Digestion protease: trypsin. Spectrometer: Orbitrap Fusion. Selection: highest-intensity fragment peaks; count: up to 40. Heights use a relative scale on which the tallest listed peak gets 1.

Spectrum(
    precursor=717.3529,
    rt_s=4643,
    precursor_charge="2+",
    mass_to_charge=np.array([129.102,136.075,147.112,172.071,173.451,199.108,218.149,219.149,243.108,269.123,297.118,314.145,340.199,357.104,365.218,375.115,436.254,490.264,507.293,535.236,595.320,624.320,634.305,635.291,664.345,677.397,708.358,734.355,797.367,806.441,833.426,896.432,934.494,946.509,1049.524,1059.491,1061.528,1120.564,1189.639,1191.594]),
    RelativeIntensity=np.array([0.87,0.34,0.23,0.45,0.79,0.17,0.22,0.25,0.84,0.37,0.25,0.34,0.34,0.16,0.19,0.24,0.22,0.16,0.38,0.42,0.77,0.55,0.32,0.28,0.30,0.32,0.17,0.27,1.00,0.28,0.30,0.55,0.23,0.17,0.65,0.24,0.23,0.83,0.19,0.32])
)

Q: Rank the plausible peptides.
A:
1. GNAAADQEAVAAFAK, 99%

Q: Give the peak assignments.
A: 129.102 -> y1-H2O, 147.112 -> y1, 172.071 -> b2, 218.149 -> y2, 243.108 -> b3, 297.118 -> b4-NH3, 314.145 -> b4, 365.218 -> y3, 436.254 -> y4, 490.264 -> y5-NH3, 507.293 -> y5, 677.397 -> y7, 708.358 -> parent-H2O++, 806.441 -> y8, 934.494 -> y9, 1049.524 -> y10, 1120.564 -> y11, 1191.594 -> y12

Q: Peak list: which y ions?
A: y1, y2, y3, y4, y5, y7, y8, y9, y10, y11 and y12.

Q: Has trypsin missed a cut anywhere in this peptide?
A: None.